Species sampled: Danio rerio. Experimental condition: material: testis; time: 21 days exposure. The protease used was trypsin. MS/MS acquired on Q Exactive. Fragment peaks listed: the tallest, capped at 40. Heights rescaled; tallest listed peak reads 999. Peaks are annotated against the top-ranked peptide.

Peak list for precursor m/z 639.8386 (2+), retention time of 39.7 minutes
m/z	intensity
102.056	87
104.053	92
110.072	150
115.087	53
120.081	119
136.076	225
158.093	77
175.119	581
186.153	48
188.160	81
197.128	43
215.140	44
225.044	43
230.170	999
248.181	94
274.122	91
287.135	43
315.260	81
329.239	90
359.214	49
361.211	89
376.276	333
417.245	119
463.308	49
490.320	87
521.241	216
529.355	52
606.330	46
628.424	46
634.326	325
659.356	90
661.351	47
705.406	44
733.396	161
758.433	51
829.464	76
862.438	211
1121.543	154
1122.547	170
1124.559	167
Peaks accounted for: 230.17 -> cleaved tag, 175.12 -> y1, 634.33 -> b3, 521.24 -> b2, 862.44 -> b5, 733.40 -> b4, 417.25 -> y3, 104.05 -> imm(M), 361.21 -> b1, 102.06 -> imm(E), 158.09 -> y1-NH3, 606.33 -> a3, 287.14 -> y2-NH3
Hits:
#1 (tmt)-MC(cam)LVEIER, very high, 99%
Modified residues: a TMT 6/10/11-plex tag on the N-terminus and carbamidomethylation on C2 | Formula: C51[13C]4H96N13[15N]O16S2 | Mass error: -3.8 ppm | Share of listed intensity explained: 54% | From protein: NADH-ubiquinone oxidoreductase 75 kDa subunit, mitochondrial (ndufs1, Q5RKM2) | Stretches of unproven order: I6-E7